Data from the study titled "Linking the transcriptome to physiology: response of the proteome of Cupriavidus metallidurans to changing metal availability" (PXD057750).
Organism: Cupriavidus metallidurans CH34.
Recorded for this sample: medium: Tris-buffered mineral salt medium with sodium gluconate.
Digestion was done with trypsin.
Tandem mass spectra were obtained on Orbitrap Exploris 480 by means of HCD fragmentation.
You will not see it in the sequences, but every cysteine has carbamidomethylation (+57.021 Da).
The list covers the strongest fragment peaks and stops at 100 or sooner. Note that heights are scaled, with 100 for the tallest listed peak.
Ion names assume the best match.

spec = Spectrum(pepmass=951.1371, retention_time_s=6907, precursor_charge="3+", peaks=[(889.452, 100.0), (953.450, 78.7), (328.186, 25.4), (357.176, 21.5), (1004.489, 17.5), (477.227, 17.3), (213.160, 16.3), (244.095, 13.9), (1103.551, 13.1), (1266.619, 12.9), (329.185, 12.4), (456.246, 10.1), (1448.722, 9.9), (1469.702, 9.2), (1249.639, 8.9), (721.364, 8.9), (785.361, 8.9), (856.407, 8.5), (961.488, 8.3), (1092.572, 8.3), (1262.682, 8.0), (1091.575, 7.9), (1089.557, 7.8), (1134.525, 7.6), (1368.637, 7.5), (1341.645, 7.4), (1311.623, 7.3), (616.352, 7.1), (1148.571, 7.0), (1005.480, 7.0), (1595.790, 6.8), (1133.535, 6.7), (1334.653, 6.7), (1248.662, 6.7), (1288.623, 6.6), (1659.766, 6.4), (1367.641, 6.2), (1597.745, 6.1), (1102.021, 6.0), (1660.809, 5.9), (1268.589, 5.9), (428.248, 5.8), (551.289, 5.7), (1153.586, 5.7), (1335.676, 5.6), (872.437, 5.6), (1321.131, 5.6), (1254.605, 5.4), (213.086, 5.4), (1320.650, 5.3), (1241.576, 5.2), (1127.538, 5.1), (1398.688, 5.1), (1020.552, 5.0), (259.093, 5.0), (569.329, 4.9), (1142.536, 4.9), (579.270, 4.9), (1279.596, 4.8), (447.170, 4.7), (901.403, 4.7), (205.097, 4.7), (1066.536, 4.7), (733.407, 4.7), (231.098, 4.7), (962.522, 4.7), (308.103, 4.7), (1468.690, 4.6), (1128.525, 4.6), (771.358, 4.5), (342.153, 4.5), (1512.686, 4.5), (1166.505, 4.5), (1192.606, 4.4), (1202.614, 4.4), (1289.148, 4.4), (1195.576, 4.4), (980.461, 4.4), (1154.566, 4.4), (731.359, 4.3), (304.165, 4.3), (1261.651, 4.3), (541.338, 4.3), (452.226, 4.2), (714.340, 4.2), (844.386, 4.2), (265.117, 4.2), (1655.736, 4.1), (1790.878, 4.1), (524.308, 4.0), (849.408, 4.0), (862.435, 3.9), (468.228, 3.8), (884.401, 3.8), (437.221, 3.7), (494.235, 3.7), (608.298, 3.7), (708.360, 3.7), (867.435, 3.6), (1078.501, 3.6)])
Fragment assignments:
452.226	y3
551.289	y4
785.361	y6
856.407	y7
953.450	y8
477.227	y8++
1066.536	y9
1153.586	y10
1254.605	y11
1311.623	y12
1398.688	y13
1512.686	y14
1659.766	y15
213.160	b2
328.186	b3
456.246	b5
569.329	b6
1192.606	b12
721.364	y6-CH4SO
889.452	y8-CH4SO
468.228	y8-H2O++
1448.722	y14-CH4SO
1595.790	y15-CH4SO
1133.535	y21-NH3++
867.435	b9-H2O
1142.536	b23-NH3++
428.248	a5
541.338	a6
244.095	int(DAG)
357.176	int(DAGI)
Peptide call: LVDAGIQGMLGHFNSGTSIPASM[Oxidation]VYNR
Confidence: 0.99
Chemical formula: C123H195N35O39S2
Theoretical neutral mass: 2850.3793 Da
Mass error: +3.6 ppm